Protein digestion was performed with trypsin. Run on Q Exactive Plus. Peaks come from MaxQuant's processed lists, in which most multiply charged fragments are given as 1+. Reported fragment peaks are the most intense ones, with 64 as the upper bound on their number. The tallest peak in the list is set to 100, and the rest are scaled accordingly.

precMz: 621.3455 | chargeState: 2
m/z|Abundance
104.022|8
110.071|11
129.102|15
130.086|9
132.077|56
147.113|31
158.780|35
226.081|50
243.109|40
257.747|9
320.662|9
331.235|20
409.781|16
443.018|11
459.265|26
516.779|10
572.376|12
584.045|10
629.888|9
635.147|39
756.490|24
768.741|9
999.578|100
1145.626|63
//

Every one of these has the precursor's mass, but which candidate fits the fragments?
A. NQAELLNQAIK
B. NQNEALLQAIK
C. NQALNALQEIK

B, which is NQNEALLQAIK. b and y ions matched: 4 for A, 6 for B and 3 for C.

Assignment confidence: high, 99%
Fragment matches: 999.578 y9+, 226.081 b2-NH3+, 243.109 b2+, 147.113 y1+, 756.490 y7+, 331.235 y3+, 129.102 y1-H2O+, 572.376 y5+, 130.086 y1-NH3+